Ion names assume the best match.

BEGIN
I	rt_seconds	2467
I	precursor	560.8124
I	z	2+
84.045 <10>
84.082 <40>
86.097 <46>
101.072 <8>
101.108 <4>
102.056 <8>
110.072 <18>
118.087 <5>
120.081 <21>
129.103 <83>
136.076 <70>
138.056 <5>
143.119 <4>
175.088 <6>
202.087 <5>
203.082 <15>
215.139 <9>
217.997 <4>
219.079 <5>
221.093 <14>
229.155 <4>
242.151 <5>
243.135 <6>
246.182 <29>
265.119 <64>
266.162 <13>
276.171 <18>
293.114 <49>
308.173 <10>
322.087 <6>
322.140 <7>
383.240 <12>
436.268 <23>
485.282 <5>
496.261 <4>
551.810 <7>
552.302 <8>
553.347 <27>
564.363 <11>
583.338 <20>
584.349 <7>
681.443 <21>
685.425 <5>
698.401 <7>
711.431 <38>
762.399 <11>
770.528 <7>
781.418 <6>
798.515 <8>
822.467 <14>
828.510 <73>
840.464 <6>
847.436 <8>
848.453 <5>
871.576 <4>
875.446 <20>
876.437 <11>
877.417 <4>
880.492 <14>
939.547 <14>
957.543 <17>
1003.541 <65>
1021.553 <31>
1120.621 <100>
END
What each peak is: 84.045: Imm-E-H2O, 84.082: Imm-K-NH3, 86.097: Imm-L/I, 101.108: Imm-K, 102.056: Imm-E, 110.072: Imm-H, 118.087: y1, 120.081: Imm-F, 136.076: Imm-Y, 229.155: y2-NH3, 246.182: y2, 265.119: a2, 266.162: int. HK, 276.171: int. FK, 293.114: b2, 308.173: int. GLH, 383.240: y3, 436.268: int. KGLH, 551.810: precursor-H2O++, 552.302: precursor-NH3++, 553.347: y5, 681.443: y6, 828.510: y7, 875.446: b7, 939.547: y8-H2O, 1003.541: b8, 1120.621: precursor
Hits:
1. YEFKGLHKV (high)
Modifications: none | Theoretical neutral mass: 1119.6077 Da | Precursor mass error: +2.3 ppm | Matched intensity: 65% | Backbone bonds with an ion: 6 of 8 | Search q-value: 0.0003 | From protein: DNA polymerase epsilon catalytic subunit A (POLE, Q07864) | Residues: 766-774 | Organism: Homo sapiens | Neutral mass: 1119.610 Da

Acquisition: This sample is of Homo sapiens origin. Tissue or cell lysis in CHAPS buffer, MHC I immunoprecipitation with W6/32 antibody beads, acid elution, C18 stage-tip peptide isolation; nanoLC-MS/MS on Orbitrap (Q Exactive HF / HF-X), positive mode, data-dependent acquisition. Sample conditions: extract: MHC class I immunoprecipitated peptides. Protease treatment was omitted before the peptides were measured.